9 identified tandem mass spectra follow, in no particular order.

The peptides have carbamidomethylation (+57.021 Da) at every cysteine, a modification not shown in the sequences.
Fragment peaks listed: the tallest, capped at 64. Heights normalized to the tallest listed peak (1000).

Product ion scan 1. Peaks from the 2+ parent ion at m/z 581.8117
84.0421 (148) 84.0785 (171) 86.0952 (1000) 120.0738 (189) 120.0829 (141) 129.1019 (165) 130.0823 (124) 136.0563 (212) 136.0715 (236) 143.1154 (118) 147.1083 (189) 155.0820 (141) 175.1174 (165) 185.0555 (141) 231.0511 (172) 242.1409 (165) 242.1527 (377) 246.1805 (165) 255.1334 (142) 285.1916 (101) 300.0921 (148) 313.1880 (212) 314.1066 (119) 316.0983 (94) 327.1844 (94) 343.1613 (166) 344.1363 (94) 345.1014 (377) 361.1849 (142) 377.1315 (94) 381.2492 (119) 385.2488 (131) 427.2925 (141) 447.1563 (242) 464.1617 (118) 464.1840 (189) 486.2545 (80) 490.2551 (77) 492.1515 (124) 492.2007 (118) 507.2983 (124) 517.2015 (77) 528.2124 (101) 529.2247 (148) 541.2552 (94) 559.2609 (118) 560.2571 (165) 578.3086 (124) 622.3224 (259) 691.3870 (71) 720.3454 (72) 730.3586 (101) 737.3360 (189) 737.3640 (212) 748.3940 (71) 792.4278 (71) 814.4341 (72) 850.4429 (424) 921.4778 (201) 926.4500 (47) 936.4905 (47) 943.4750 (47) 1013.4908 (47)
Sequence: QIADMGMLKR
Certainty: 90%
Alternatives: none
Calculated mass: 1161.5998 Da
Mass error: +7.7 ppm
Intensity explained: 27%
Cleavages seen: 4 of 9
Matched peaks: immonium L/I at 86.0952, y(7) at 850.4429, b(2) at 242.1527, b(3) at 313.1880, y(8) at 921.4778, y(1) at 175.1174, b(5) at 559.2609, a(3) at 285.1916, b(5)-H2O at 541.2552

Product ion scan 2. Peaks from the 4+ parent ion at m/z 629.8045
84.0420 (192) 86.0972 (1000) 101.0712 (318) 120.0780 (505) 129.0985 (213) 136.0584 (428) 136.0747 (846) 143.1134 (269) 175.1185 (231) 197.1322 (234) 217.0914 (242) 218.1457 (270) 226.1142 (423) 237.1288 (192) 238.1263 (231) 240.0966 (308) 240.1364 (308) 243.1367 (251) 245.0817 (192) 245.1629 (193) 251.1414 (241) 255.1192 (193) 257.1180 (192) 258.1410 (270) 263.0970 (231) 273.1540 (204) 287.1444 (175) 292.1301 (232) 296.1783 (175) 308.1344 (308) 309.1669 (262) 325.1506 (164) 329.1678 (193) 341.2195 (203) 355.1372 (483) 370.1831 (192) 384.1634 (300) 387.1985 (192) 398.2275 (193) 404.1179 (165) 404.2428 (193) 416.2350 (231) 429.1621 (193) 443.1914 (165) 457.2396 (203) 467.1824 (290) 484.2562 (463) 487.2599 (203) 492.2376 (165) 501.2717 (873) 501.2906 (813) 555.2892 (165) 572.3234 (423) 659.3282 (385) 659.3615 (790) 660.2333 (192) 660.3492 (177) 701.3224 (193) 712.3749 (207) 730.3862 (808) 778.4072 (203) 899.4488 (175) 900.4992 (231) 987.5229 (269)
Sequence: GLFDEQQSGFVGTYSGIASAPQTR
Certainty: 90%
Alternatives: none
Calculated mass: 2515.1979 Da
Mass error: -3.6 ppm
Intensity explained: 36%
Cleavages seen: 6 of 23
Matched peaks: immonium L/I at 86.0972, y(4) at 501.2717, immonium Y at 136.0747, y(7) at 730.3862, immonium F at 120.0780, y(4)-NH3 at 484.2562, y(5) at 572.3234, immonium Q at 101.0712, y(10) at 987.5229, y(4)^2 at 251.1414, internal SGF at 292.1301, y(1) at 175.1185, y(9) at 900.4992, y(7)-H2O at 712.3749, y(3)-NH3 at 387.1985, y(5)-NH3 at 555.2892

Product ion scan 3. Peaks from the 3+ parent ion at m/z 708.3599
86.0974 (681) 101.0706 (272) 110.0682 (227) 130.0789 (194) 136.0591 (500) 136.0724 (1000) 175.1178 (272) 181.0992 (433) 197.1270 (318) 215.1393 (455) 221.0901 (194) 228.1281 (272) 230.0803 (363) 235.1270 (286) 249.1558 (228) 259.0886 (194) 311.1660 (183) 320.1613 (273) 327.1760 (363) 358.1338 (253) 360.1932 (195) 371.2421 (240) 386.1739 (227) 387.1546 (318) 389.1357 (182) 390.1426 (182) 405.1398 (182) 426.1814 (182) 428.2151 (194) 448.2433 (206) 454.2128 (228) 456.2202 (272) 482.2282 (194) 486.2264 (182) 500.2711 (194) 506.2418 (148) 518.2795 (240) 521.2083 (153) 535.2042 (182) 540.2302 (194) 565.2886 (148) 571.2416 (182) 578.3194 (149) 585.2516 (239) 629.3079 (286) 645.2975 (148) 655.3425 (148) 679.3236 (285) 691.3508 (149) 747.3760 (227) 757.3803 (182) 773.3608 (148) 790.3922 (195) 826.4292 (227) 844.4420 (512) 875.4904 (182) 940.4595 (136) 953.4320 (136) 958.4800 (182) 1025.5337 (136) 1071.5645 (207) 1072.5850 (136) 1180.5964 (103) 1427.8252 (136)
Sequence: VGYINDQYVLNPTQEELK
Certainty: 90%
Alternatives: none
Calculated mass: 2122.0582 Da
Mass error: -0.2 ppm
Intensity explained: 24%
Cleavages seen: 6 of 17
Source protein: Polyribonucleotide nucleotidyltransferase (pnp, A6TEI3)
Protein positions: 154-171
Matched peaks: immonium L/I at 86.0974, y(7) at 844.4420, y(5)-NH3 at 629.3079, b(3) at 320.1613, immonium Q at 101.0706, internal NDQ at 358.1338, y(4) at 518.2795, internal PTQEE at 585.2516, y(7)-H2O at 826.4292, y(9) at 1071.5645, y(4)-H2O at 500.2711, y(8) at 958.4800, b(8) at 953.4320

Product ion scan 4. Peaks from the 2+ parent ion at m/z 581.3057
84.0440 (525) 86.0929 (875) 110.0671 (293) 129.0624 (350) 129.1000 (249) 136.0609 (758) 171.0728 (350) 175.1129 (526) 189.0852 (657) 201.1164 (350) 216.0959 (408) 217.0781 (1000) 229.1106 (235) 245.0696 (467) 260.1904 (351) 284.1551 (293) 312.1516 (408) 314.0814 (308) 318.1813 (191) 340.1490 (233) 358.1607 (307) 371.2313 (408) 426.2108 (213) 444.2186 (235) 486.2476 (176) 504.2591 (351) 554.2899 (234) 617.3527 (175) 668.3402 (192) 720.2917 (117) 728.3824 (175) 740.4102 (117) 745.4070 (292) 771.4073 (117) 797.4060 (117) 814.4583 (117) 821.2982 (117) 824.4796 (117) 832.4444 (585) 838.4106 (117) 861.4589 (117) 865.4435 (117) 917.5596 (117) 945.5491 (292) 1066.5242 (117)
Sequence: TDLSQLDELK
Certainty: 99%
Alternatives: none
Calculated mass: 1160.5925 Da
Mass error: +3.8 ppm
Intensity explained: 38%
Cleavages seen: 5 of 9
Matched peaks: b(2) at 217.0781, a(2) at 189.0852, y(7) at 832.4444, immonium E-H2O at 84.0440, b(3)-H2O at 312.1516, y(3)-H2O at 371.2313, y(4) at 504.2591, internal LDE at 358.1607, y(6) at 745.4070, internal LDE-H2O at 340.1490, y(4)-H2O at 486.2476, y(5) at 617.3527, y(6)-NH3 at 728.3824

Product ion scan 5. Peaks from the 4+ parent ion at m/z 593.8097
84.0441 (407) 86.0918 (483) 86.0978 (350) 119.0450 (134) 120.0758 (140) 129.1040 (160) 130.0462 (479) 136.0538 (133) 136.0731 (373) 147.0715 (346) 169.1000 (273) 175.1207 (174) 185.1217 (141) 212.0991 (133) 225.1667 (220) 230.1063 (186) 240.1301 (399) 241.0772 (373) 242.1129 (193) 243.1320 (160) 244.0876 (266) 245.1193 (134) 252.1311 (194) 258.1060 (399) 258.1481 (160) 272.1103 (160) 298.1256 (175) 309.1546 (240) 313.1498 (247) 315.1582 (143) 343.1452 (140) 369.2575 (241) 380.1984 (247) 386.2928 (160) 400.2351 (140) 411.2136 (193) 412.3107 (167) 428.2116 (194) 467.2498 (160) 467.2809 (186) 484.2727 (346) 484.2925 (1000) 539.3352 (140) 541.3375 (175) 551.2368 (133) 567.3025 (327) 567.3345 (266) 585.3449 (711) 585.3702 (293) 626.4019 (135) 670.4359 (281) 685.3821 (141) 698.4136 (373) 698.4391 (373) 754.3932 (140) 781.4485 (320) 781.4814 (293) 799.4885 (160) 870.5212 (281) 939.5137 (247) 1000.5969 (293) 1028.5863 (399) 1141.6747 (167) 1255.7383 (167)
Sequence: RIVDTLTASALNEPAAMSAALEQ
Certainty: 90%
Alternatives: none
Calculated mass: 2371.2053 Da
Mass error: +1.8 ppm
Intensity explained: 36%
Cleavages seen: 9 of 22
Matched peaks: b(4) at 484.2925, b(5) at 585.3449, immonium E-H2O at 84.0441, y(2)-H2O at 258.1060, b(10) at 1028.5863, b(6) at 698.4136, immonium L/I at 86.0978, b(7)-H2O at 781.4485, b(8) at 870.5212, a(6) at 670.4359, b(5)-H2O at 567.3345, b(9)-H2O at 939.5137, b(3) at 369.2575, b(11) at 1141.6747, b(12) at 1255.7383, b(7) at 799.4885, b(7)^2 at 400.2351

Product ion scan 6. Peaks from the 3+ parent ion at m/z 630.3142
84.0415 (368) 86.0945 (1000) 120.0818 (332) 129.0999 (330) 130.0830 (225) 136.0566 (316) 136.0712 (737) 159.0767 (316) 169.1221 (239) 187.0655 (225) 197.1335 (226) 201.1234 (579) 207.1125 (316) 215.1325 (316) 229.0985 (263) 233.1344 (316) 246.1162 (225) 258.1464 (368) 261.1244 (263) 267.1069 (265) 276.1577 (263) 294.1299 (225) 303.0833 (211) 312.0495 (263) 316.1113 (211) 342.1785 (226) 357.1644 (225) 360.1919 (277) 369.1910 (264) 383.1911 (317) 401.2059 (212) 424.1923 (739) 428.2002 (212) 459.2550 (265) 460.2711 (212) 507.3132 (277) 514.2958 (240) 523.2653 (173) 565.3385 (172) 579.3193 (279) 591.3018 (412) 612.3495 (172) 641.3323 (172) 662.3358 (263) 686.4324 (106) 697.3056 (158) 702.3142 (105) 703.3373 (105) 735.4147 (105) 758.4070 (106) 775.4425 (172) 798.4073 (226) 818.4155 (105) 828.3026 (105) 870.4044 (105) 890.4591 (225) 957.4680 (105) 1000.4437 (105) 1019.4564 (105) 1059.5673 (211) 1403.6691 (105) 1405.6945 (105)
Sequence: M[Oxidation]LYVIYAEDIADSLEK
Certainty: 90%
Alternatives: none
Calculated mass: 1887.9176 Da
Mass error: +1.7 ppm
Intensity explained: 30%
Cleavages seen: 7 of 15
Matched peaks: immonium L/I at 86.0945, b(3) at 424.1923, y(5) at 591.3018, y(2)-H2O at 258.1464, a(2) at 233.1344, b(3)-CH4SO at 360.1919, y(4)-NH3 at 459.2550, b(2) at 261.1244, y(2) at 276.1577, y(6) at 662.3358, y(8) at 890.4591, b(4) at 523.2653, y(7)-NH3 at 758.4070, b(6)-CH4SO at 735.4147

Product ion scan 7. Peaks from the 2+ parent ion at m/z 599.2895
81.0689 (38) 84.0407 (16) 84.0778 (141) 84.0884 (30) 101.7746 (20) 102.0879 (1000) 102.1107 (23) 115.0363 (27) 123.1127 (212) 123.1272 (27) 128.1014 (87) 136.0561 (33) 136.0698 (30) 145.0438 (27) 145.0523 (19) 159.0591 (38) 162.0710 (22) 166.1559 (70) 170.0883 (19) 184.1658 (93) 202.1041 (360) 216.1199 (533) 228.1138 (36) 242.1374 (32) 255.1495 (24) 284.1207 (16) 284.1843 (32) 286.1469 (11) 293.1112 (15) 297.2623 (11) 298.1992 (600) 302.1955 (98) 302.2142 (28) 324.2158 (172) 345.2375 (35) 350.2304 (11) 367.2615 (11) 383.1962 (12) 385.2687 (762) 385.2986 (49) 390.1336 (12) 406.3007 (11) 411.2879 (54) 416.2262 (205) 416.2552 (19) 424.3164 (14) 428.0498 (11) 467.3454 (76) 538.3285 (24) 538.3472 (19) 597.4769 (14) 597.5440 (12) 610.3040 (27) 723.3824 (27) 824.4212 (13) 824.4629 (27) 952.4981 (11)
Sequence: NMQTLYNTGR
Certainty: 90%
Alternatives: none
Calculated mass: 1196.5608 Da
Mass error: +3.0 ppm
Intensity explained: 1%
Cleavages seen: 4 of 9
Matched peaks: y(5) at 610.3040, y(6) at 723.3824, y(7) at 824.4212, y(8) at 952.4981

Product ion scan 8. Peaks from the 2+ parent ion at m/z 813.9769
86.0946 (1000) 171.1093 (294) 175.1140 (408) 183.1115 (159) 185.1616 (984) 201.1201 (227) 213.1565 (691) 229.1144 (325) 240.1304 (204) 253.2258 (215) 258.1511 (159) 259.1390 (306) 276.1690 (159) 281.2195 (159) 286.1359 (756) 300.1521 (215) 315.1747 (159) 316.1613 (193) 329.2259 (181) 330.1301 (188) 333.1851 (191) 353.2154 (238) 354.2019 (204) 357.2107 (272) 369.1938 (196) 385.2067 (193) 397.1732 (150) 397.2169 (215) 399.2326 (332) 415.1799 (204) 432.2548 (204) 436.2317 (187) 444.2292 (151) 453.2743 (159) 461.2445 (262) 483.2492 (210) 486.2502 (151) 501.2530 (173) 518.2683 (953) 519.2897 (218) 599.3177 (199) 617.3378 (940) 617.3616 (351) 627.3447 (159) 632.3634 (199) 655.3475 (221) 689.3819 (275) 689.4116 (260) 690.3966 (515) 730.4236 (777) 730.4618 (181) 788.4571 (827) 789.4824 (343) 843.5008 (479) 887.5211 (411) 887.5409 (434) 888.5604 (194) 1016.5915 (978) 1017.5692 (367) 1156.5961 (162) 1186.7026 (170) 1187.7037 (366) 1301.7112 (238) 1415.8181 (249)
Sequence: LVLDGIEVVGSLVGTR
Certainty: 99%
Alternatives: none
Calculated mass: 1625.9352 Da
Mass error: +2.5 ppm
Intensity explained: 42%
Cleavages seen: 11 of 15
Matched peaks: immonium L/I at 86.0946, a(2) at 185.1616, y(10) at 1016.5915, y(8) at 788.4571, internal LDG at 286.1359, b(2) at 213.1565, y(9) at 887.5211, y(2)-NH3 at 259.1390, y(7) at 689.3819, internal VGSL at 357.2107, y(13) at 1301.7112, internal GIE at 300.1521, internal DGIE at 415.1799, y(4) at 432.2548, y(6) at 632.3634, y(3)-NH3 at 316.1613, internal VLDG at 385.2067, y(3) at 333.1851, y(12) at 1186.7026, y(2)-H2O at 258.1511, y(2) at 276.1690, y(3)-H2O at 315.1747

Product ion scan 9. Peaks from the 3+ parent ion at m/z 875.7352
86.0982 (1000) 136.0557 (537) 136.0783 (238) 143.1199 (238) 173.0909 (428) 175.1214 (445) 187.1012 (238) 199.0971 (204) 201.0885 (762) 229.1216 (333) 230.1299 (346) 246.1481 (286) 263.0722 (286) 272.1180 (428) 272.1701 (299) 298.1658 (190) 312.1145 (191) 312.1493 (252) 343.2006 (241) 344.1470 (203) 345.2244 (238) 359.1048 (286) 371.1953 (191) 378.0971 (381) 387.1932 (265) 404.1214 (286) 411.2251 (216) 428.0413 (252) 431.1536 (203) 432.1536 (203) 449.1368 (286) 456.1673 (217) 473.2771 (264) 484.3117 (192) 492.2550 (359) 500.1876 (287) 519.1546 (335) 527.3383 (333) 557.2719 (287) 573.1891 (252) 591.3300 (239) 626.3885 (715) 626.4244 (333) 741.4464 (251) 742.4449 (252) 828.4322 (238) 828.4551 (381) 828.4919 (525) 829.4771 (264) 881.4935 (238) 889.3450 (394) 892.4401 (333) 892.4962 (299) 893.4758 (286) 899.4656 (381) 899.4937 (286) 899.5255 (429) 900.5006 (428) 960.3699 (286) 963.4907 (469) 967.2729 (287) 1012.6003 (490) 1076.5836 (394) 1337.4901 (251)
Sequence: AEAVCDQDAM[Oxidation]DDVILASDVVM[Oxidation]VAR
Certainty: 90%
Alternatives: none
Calculated mass: 2624.1768 Da
Mass error: +2.7 ppm
Intensity explained: 37%
Cleavages seen: 11 of 23
Matched peaks: immonium L/I at 86.0982, b(2) at 201.0885, y(9) at 963.4907, y(1) at 175.1214, a(2) at 173.0909, b(8) at 889.3450, y(10) at 1076.5836, internal M[Oxidation]DD at 378.0971, y(8)-CH4SO at 828.4551, y(4) at 492.2550, internal CDQD at 519.1546, y(8) at 892.4401, internal CDQ at 404.1214, internal DAM[Oxidation]D at 449.1368, y(9)-CH4SO at 899.4937, b(9) at 960.3699, a(4) at 343.2006, y(5) at 591.3300, y(3) at 345.2244, b(4) at 371.1953

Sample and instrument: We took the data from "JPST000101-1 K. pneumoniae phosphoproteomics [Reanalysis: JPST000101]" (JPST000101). In terms of species, the sample is from Klebsiella pneumoniae. Phosphoproteomics of bacteria using a phosphopeptide enrichment protocol designed to identify over 1000 phosphopeptides from a single bacterial sample, used to define serine/threonine phosphorylation motifs. Enzymatic digestion was performed using trypsin. Instrument for these spectra: TripleTOF 5600.